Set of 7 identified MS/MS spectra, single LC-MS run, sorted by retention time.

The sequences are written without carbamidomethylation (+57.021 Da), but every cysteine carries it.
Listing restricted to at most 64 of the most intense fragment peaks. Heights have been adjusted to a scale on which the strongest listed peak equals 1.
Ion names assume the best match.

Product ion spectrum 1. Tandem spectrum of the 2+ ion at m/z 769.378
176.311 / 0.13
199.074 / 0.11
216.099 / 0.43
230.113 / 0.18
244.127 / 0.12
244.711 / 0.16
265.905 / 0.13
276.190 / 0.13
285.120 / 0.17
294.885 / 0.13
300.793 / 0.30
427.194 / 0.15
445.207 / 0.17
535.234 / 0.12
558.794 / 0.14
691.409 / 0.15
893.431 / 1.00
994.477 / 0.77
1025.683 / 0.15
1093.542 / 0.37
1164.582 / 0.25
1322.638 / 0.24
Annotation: y9 893.431 | y10 +T 994.477 | y11 +V 1093.542 | y12 +A 1164.582 | y14 +SA 1322.638 | b2 +SQ 216.099 | b5 +SAA 445.207 | b2-NH3 199.074 | b3-H2O 285.120 | b5-H2O 427.194 | internal SAA 230.113
Best hit: SQSAAVTPSSTTSSAR [90%]
Theoretical neutral mass: 1536.7380 Da; Explained intensity: 70%; Species: Rattus norvegicus; Order taken from the database: S1-Q2, S3-A4, P8-R16

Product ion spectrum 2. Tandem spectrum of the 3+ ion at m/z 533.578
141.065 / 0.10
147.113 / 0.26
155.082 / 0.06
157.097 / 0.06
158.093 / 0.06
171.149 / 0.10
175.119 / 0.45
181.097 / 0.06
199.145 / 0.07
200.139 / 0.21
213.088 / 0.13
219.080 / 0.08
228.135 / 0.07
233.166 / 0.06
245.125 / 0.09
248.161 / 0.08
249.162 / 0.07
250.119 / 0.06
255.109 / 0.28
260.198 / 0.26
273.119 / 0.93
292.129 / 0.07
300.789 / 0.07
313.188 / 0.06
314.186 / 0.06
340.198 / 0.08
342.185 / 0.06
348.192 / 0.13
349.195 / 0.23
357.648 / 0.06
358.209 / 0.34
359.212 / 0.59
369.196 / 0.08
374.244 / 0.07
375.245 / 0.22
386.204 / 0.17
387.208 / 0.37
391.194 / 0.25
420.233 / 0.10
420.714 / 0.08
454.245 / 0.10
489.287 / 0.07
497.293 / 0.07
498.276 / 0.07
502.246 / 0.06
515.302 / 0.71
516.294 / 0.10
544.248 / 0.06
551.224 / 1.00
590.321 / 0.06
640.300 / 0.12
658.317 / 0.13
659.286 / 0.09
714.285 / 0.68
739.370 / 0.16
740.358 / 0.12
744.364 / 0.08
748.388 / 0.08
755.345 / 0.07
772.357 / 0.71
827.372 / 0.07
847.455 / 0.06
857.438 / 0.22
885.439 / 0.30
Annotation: y1 +R 175.119 | y3 +TD 391.194 | y4 +C 551.224 | y5 +Y 714.285 | y5++ 357.648 | y6 +L 827.372 | b6 658.317 | b7 +N 772.357 | b8 +L 885.439 | y1-NH3 158.093 | y2-NH3 273.119 | b6-H2O 640.300 | a7 744.364 | internal NL-CO 200.139 | internal NL 228.135 | internal TGNL 386.204
Best hit: IDRDTGNLYCTDR [99%]
Theoretical neutral mass: 1597.7155 Da; Explained intensity: 45%; Species: Rattus norvegicus; Order taken from the database: I1-G6, T11-D12

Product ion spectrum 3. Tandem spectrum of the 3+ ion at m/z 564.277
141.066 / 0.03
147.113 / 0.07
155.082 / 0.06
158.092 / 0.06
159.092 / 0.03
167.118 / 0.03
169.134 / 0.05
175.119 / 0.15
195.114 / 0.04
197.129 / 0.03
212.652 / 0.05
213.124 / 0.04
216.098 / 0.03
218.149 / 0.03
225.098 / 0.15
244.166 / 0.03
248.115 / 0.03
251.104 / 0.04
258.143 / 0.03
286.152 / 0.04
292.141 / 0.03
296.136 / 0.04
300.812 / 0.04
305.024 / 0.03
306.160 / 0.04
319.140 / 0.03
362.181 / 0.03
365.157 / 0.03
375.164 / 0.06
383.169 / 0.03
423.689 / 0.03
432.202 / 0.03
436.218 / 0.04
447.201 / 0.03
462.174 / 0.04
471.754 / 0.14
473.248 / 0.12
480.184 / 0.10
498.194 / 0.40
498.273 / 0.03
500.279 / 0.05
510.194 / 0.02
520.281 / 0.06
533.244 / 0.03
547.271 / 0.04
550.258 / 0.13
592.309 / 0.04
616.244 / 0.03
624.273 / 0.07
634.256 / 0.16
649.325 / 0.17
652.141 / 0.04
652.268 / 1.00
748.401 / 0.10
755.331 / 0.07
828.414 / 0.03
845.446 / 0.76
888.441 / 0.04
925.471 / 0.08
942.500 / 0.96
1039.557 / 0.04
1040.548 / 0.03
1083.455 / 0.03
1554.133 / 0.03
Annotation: y1 +R 175.119 | y4 +SSS 436.218 | y5 +N 550.258 | y6 +V 649.325 | y7 +V 748.401 | y8 +P 845.446 | y9 +P 942.500 | y9++ 471.754 | y10 +P 1039.557 | y10++ 520.281 | b2 +HS 225.098 | b3 +A 296.136 | b4 +S 383.169 | b5 +D 498.194 | b7 +PG 652.268 | b8++ +P 375.164 | b9++ +P 423.689 | y1-NH3 158.092 | y8-NH3 828.414 | y9-NH3 925.471 | b4-H2O 365.157 | b5-H2O 480.184 | b7-H2O 634.256 | a7 624.273 | internal PG 155.082 | internal PP-CO 167.118 | internal PV-CO 169.134 | internal PP 195.114 | internal PV 197.129
Best hit: HSASDPGPPPVVNSSSR [99%]
Theoretical neutral mass: 1689.8071 Da; Explained intensity: 79%; Species: Rattus norvegicus; Order taken from the database: H1-S2, P6-G7

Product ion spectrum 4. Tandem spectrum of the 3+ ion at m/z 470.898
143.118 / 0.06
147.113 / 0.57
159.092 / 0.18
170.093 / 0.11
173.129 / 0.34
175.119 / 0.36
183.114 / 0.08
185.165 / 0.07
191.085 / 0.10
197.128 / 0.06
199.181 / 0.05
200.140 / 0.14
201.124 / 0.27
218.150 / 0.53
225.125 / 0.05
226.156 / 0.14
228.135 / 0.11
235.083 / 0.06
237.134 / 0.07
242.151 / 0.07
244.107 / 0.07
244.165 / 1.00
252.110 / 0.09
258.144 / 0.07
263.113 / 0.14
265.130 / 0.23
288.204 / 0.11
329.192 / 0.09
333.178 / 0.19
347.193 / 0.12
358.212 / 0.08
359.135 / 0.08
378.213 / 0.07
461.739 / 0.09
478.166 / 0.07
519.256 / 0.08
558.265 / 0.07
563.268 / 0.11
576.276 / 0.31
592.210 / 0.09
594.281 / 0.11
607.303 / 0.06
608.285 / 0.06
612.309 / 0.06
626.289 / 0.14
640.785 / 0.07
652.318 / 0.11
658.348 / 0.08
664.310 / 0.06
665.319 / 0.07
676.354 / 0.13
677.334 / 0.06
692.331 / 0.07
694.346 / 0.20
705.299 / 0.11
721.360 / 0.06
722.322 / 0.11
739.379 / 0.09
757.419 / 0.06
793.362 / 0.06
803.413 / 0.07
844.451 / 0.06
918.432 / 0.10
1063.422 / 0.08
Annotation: y1 +K 147.113 | y2 +A 218.150 | y3 +D 333.178 | y4 +W 519.256 | y5 +G 576.276 | y7 +NL 803.413 | y8 +D 918.432 | b2 +IQ 242.151 | b5 +NHD 608.285 | b6 +N 722.322 | y2-H2O 200.140 | y2-NH3 201.124 | y5-H2O 558.265 | y11-NH3++ 640.785 | b2-NH3 225.125 | b6-NH3 705.299 | internal GWD 359.135 | immonium W 159.092
Best hit: IQNHDNLGWDAK [99%]
Theoretical neutral mass: 1409.6688 Da; Explained intensity: 35%; Species: Rattus norvegicus; Order taken from the database: I1-Q2, N3-H4

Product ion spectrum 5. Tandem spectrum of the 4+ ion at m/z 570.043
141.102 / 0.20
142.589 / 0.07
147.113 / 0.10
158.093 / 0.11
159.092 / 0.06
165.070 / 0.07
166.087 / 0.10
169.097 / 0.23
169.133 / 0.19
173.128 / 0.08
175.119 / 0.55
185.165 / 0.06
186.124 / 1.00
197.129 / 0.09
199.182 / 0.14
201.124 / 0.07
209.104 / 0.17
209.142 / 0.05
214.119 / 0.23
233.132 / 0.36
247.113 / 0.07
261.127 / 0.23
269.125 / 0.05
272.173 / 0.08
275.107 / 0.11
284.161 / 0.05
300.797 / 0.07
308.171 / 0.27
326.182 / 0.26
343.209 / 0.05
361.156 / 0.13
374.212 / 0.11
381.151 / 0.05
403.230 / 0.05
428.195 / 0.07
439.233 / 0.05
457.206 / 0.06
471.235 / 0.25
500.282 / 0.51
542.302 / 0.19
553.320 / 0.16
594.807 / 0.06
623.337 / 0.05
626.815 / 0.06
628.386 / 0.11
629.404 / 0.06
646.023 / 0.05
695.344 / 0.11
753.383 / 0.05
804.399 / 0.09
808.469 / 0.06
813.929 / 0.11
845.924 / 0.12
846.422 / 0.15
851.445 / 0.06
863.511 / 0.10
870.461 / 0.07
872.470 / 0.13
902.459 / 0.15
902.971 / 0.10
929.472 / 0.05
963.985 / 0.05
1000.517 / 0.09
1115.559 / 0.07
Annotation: y1 +R 175.119 | y3 +LD 403.230 | y4 +P 500.282 | y5 +K 628.386 | y7 +PM[Oxidation] 872.470 | y8 +Q 1000.517 | y9 +D 1115.559 | y10++ +H 626.815 | y11++ +H 695.344 | y14++ +STI 845.924 | y15++ +L 902.459 | b2 +NV 214.119 | b3 +M[Oxidation] 361.156 | y1-NH3 158.093 | y7-CH4SO 808.469 | y14-CH4SO++ 813.929 | b4-NH3 457.206 | b8-H2O 870.461 | a2 186.124 | internal LS-CO 173.128 | internal LS 201.124 | internal M[Oxidation]L-CO 233.132 | internal VM[Oxidation] 247.113 | internal M[Oxidation]L 261.127 | internal M[Oxidation]LL 374.212 | internal HDQ 381.151 | internal STIH 439.233 | y14++ isotope 846.422
Best hit: NVM[Oxidation]LLSTIHHDQPM[Oxidation]KPLDR [99%]
Theoretical neutral mass: 2276.1406 Da; Explained intensity: 56%; Order taken from the database: N1-V2, S6-I8, P13-M14, L17-D18

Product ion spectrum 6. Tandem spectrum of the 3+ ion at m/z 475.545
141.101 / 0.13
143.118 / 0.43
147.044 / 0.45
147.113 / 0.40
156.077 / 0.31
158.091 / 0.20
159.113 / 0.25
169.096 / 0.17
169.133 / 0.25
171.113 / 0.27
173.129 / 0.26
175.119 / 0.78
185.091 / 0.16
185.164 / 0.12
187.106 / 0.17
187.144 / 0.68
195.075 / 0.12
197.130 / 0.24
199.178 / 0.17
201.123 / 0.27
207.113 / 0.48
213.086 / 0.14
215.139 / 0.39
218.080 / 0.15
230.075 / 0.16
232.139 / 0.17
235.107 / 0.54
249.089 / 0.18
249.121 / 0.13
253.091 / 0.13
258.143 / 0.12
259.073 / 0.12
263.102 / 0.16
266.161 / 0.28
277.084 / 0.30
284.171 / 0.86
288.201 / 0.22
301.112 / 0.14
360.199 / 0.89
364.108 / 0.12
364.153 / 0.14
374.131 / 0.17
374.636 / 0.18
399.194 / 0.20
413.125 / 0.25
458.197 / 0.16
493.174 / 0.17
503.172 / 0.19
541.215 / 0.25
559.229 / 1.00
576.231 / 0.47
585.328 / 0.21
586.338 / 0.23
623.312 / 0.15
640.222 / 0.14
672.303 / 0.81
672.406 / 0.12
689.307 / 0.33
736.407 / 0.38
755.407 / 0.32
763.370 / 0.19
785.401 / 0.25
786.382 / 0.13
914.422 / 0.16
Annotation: y1 +K 147.113 | y2 +H 284.171 | y3 +D 399.194 | y4 +C 559.229 | y5 +L 672.303 | y6 +L 785.401 | y7 +E 914.422 | b2 +M[Oxidation]E 277.084 | b3 +S 364.108 | b5 +FE 640.222 | y2-H2O 266.161 | y4-H2O 541.215 | b2-CH4SO 213.086 | b2-H2O 259.073 | b4-H2O 493.174 | b5-CH4SO 576.231 | b6-CH4SO 689.307 | a2 249.089
Best hit: M[Oxidation]ESFELLCDHK [99%]
Theoretical neutral mass: 1423.6112 Da; Explained intensity: 34%; Order taken from the database: M1-E2

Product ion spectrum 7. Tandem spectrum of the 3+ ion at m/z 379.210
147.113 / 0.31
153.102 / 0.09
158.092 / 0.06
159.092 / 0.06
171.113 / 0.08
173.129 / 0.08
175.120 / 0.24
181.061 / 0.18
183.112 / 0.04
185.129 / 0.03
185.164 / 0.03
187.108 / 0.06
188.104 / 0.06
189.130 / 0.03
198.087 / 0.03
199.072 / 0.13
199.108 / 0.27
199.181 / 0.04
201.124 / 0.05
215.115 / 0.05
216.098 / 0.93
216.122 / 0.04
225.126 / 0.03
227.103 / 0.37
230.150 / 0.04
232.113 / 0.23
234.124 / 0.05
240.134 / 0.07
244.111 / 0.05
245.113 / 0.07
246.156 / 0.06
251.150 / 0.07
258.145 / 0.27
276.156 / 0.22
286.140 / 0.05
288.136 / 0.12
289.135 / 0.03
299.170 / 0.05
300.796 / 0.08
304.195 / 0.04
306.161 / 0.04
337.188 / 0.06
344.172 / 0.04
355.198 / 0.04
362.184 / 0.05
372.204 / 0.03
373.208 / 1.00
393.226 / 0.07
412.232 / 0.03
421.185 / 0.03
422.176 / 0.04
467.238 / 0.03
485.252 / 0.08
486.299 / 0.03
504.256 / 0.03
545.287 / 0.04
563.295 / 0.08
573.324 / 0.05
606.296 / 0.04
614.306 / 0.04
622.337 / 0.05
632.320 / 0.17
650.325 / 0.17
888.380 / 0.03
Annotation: y1 +K 147.113 | y2 +E 276.156 | y3 +P 373.208 | y3++ 187.108 | y5 +SI 573.324 | b2 +KT 230.150 | b4 +WF 563.295 | b5 +S 650.325 | y2-H2O 258.145 | y3-H2O 355.198 | b4-H2O 545.287 | b5-H2O 632.320 | a5 622.337 | internal WFS 421.185 | immonium W 159.092
Best hit: KTWFSIPEK [99%]
Theoretical neutral mass: 1134.6073 Da; Explained intensity: 37%; Species: Rattus norvegicus; Order taken from the database: K1-T2, W3-F4

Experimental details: The sample was sourced from Rattus norvegicus. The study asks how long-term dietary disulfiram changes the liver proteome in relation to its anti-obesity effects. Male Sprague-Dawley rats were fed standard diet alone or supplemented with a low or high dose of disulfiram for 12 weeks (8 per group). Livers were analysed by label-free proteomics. Sample details: strain: Sprague-Dawley; material: liver; treatment: disulfiram; dose: 100 mg/kg body weight; medium: standard diet; time: 12 weeks. Enzyme used for proteolysis: trypsin. The measurements used Q Exactive as the mass spectrometer and HCD for fragmentation.